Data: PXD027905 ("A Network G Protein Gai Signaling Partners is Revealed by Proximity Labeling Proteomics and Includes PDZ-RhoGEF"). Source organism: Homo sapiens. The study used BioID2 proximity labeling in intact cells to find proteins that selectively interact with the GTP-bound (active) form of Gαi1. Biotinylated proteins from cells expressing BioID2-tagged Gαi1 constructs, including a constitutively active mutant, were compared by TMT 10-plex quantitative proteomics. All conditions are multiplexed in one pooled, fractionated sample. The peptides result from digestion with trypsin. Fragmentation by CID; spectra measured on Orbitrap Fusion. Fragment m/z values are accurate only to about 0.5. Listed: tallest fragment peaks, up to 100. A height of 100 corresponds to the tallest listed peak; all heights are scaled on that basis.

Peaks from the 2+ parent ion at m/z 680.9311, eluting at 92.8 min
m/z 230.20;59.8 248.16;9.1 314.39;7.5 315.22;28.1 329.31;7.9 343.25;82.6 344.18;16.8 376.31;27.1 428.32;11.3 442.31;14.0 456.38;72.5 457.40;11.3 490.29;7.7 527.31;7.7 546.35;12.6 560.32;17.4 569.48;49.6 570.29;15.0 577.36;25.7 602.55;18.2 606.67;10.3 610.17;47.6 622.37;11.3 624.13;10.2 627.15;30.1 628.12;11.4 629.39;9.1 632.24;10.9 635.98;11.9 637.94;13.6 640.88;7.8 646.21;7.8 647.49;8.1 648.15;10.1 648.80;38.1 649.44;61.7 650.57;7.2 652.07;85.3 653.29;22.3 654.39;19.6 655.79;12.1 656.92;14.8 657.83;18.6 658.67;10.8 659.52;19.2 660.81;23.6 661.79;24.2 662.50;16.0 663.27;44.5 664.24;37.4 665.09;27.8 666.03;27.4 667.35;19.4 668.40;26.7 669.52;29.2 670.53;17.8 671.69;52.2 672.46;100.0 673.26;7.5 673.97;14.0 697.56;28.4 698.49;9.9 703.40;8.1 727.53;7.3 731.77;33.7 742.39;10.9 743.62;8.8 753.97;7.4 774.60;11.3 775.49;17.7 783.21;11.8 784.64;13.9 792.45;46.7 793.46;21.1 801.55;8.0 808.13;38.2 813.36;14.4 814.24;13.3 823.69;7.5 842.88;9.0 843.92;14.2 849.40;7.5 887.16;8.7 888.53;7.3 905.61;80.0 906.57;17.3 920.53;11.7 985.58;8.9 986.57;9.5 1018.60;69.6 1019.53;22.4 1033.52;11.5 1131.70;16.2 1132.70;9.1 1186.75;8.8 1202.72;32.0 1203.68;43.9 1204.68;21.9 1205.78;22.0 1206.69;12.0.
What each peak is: 315.22 -> a1+ | 343.25 -> b1+ | 376.31 -> y1+ | 428.32 -> a2+ | 456.38 -> b2+ | 457.40 -> b2+ iso1 | 490.29 -> y2+ | 560.32 -> y3-NH3+ | 569.48 -> b3+ | 570.29 -> b3+ iso1 | 577.36 -> y3+ | 671.69 -> parent-H2O++ | 697.56 -> b4+ | 698.49 -> b4+ iso1 | 784.64 -> b5+ | 792.45 -> y5+ | 793.46 -> y5+ iso1 | 888.53 -> y6-NH3+ | 905.61 -> y6+ | 906.57 -> y6+ iso1 | 985.58 -> b7+ | 1018.60 -> y7+ | 1019.53 -> y7+ iso1
Call: (+229.16)-IIIQSSNK(+229.16)
P(correct): 99%
Also possible: nothing close
PTMs: a TMT 6/10/11-plex tag on the N-terminus and a TMT 6/10/11-plex tag on K8
Molecular formula: C55[13C]8H111N13[15N]2O17
Calculated mass: 1359.8491 Da
Share of listed intensity explained: 32%
Bond coverage: 7 of 7
Precursor neutral mass: 1359.848 Da
Order not shown by the fragments: none